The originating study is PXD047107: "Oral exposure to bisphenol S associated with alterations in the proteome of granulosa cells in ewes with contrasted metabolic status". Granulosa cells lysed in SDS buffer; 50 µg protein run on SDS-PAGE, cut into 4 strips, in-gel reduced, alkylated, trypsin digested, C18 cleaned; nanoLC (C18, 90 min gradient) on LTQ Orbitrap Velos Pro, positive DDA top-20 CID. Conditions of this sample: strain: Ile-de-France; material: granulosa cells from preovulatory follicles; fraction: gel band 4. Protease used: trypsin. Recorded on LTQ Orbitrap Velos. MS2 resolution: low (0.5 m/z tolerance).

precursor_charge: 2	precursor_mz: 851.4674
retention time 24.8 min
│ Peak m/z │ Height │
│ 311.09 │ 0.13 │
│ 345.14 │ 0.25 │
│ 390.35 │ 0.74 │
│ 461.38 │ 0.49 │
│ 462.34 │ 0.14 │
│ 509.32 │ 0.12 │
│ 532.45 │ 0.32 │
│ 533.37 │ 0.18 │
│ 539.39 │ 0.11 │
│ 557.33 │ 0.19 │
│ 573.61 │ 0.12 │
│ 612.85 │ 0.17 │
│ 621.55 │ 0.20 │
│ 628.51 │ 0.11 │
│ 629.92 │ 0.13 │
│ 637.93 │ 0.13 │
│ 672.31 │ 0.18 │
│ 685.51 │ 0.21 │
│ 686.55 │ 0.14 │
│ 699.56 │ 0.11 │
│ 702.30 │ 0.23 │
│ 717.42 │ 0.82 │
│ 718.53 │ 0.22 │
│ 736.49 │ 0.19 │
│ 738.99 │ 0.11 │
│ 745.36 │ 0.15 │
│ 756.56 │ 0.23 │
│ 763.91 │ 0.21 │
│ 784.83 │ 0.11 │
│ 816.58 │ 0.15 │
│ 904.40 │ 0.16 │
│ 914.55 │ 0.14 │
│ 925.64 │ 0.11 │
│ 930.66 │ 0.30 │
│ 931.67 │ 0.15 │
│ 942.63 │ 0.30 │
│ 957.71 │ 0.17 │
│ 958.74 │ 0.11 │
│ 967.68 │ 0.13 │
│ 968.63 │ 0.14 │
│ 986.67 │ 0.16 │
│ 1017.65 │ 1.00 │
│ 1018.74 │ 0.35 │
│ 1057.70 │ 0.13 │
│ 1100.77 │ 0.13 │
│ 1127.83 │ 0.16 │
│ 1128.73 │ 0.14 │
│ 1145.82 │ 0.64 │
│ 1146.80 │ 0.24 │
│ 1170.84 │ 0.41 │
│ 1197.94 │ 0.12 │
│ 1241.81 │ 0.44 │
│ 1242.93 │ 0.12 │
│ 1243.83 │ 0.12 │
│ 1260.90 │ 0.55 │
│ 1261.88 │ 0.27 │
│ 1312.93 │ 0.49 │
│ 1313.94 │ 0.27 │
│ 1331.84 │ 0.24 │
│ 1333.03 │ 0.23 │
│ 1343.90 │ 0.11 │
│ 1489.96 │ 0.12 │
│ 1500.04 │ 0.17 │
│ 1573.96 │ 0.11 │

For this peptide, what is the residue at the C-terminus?
Lysine, symbol K.

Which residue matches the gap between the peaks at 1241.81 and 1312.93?
It works out to 71.12, which fits alanine (A) (residue mass 71.04).

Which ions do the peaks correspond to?
390.35 -> y3; 461.38 -> y4; 532.45 -> y5; 717.42 -> y6; 816.58 -> y7; 930.66 -> y8; 1017.65 -> y9; 509.32 -> y9(2+); 1145.82 -> y10; 573.61 -> y10(2+); 1260.90 -> y11; 1331.84 -> y12; 702.30 -> y13(2+); 1489.96 -> y14; 557.33 -> b6; 685.51 -> b7; 1170.84 -> b11; 1241.81 -> b12; 1312.93 -> b13; 699.56 -> y6-H2O; 539.39 -> b6-H2O; 967.68 -> b10-H2O; 968.63 -> b10-NH3; 957.71 -> a10; 462.34 -> y4 iso1; 718.53 -> y6 iso1; 931.67 -> y8 iso1; 1018.74 -> y9 iso1; 1146.80 -> y10 iso1; 1242.93 -> b12 iso1; 1261.88 -> y11 iso1; 1313.94 -> b13 iso1; 1333.03 -> y12 iso1

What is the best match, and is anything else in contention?
VLSAADKSNVK[Carbamidomethyl]AAWGK
Conf.: 90%